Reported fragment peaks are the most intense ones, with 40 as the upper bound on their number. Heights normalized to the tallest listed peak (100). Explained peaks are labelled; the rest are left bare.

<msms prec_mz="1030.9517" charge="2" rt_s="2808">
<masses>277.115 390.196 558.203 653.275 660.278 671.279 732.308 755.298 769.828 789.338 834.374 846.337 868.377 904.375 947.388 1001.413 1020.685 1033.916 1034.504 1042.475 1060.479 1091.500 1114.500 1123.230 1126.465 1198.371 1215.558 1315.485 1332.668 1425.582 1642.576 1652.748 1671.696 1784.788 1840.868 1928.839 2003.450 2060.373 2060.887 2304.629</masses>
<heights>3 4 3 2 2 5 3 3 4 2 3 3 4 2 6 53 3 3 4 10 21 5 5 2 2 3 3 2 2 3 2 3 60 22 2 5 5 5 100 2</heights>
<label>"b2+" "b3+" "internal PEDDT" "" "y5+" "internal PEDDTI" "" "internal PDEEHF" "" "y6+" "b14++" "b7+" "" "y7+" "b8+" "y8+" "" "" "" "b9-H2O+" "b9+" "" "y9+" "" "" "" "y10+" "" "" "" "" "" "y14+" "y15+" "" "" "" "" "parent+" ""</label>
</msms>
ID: FELPEDDTIPDEEHFID, firm, 99%
Calculated monoisotopic mass: 2059.8898 Da | Precursor mass error: -0.5 ppm | Explained intensity: 82% | Backbone bonds with an ion: 9 of 16 | Source protein: Exportin-2 (CSE1L, P55060) | Taxon: Homo sapiens | Neutral mass: 2059.889 Da

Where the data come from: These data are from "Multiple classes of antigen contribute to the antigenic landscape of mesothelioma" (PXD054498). Species sampled: Homo sapiens. Sample details: material: pleural effusion cells; clinical group: epithelioid malignant pleural mesothelioma; extract: HLA class I peptides (W6/32 immunoprecipitation). The peptides were analyzed without enzymatic digestion. Analysis was carried out on Bruker Daltonics timsTOF series.